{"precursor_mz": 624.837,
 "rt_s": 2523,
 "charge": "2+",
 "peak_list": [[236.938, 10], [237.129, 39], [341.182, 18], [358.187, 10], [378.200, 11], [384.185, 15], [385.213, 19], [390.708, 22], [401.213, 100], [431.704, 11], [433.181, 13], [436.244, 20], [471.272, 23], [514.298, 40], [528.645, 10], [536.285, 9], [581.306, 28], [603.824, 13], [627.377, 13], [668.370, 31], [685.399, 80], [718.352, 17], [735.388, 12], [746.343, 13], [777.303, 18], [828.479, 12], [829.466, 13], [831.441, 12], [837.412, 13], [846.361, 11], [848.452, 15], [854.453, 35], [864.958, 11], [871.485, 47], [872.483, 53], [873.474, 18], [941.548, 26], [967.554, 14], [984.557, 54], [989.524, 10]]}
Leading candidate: TYIWK[Carbamyl]IPER
Confidence: highly likely
Alternatives: none
Mods: carbamylation on K5 | Intensity explained: 57% | Cleavages seen: 5 of 8 | Source protein: ferroxidase (CP, A0AAA9T0U0) | Residues whose order the peaks leave open: T1-Y2, P7-R9
Ions assigned:
ion	m/z
WK[Carbamyl] internal	358.187
b3	378.200
y3-NH3	384.185
y3	401.213
y6^2	436.244
IWK[Carbamyl] internal	471.272
y4	514.298
y5-NH3	668.370
y5	685.399
b5-NH3	718.352
b5	735.388
b6-NH3	831.441
b6	848.452
y6-NH3	854.453
y6	871.485
y7-NH3	967.554
y7	984.557

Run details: The digesting enzyme was trypsin. The mass spectrometer used for acquisition was maXis.